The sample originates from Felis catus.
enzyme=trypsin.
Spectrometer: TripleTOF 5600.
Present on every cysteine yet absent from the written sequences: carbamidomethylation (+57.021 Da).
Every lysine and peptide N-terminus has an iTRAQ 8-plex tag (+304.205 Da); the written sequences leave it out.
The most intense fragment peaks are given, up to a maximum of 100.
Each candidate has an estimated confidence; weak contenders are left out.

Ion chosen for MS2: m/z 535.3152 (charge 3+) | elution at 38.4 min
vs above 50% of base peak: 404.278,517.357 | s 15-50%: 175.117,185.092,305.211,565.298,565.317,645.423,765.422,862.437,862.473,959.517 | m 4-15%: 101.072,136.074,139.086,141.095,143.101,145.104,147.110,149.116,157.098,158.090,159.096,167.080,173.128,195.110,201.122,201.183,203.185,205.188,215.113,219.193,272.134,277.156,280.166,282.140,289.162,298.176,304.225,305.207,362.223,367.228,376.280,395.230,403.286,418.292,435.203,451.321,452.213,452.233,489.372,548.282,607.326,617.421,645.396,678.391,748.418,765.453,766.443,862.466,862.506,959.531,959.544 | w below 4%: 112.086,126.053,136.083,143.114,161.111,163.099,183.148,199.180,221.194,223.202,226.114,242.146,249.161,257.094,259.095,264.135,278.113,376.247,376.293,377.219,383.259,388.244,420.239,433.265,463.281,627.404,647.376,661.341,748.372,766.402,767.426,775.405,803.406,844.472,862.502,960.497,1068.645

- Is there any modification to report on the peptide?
  No, none to report.

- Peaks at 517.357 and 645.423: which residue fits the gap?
  A residue mass of 128.059, that of glutamine (Q), matches the observed gap of 128.066.

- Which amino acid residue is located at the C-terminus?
  The residue is arginine (R).

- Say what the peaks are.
  175.117: y(1)
289.162: y(3)
452.233: y(4)
565.317: y(5)
678.391: y(6)
765.422: y(7)
862.473: y(8)
959.531: y(9)
404.278: b(1)
517.357: b(2)
645.423: b(3)
158.090: y(1)-NH3
215.113: y(2)-NH3
272.134: y(3)-NH3
435.203: y(4)-NH3
548.282: y(5)-NH3
844.472: y(8)-H2O
627.404: b(3)-H2O
376.280: a(1)
489.372: a(2)
617.421: a(3)
157.098: internal PS-CO
167.080: internal PS-H2O
173.128: internal SI-CO
185.092: internal PS
195.110: internal PP
201.122: internal SI
242.146: internal LQ
278.113: internal YGG
280.166: internal PSI-H2O
298.176: internal PSI
395.230: internal PPSI
101.072: imm. Q
112.086: imm. R-NH3
136.074: imm. Y
305.211: intact tag

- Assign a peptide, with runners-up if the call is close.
  VLQPPSILYGGR 0.99